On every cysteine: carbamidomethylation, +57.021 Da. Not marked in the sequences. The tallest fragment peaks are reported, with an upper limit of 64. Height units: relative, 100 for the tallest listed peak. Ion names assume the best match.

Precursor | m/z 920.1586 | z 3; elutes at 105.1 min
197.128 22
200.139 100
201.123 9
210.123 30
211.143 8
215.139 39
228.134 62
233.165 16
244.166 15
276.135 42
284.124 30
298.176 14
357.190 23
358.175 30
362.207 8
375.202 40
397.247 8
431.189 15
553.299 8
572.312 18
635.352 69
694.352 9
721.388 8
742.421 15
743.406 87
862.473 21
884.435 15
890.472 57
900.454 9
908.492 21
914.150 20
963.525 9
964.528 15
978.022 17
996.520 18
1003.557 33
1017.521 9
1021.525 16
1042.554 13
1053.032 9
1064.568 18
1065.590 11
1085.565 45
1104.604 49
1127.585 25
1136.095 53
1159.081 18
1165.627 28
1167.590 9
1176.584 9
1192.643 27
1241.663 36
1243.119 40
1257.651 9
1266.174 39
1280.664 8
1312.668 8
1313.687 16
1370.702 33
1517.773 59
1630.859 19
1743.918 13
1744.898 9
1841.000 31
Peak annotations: y7 = 743.406; y8 = 890.472; y9 = 1003.557; y10 = 1104.604; y11 = 1241.663; y12 = 1370.702; y14 = 1630.859; y16 = 1841.000; y17^2 = 978.022; y19^2 = 1085.565; y21^2 = 1192.643; y22^2 = 1266.174; b2 = 228.134; b3 = 375.202; b20^2 = 1136.095; y22-17^2 = 1257.651; b2-18 = 210.123; b3-18 = 357.190; b3-17 = 358.175; b5-17 = 572.312; b8-18 = 900.454; b20-17^2 = 1127.585; a2 = 200.139; prec-18^3 = 914.150; int. LT-18 = 197.128; int. PL = 211.143; int. LT = 215.139; int. FLT = 362.207; int. TSQN = 431.189
Match: QVFLTSQNPLLFEHTLFPSAEALR
Match confidence: secure, 99%
Molecular formula: C128H196N32O36
Monoisotopic mass: 2757.4490 Da
Precursor error: +1.8 ppm
Share of listed intensity explained: 61%
Source protein: Uncharacterized protein (MXAN_6198, Q1CZ44)
Residues: 397-420
Neutral mass: 2757.454 Da

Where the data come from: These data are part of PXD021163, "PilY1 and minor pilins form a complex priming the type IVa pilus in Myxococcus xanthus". Biological source: Myxococcus xanthus DK 1622. Recorded for this sample: strain: DK1622 derivative. Protein cleavage by trypsin. The peptides were measured on Q Exactive.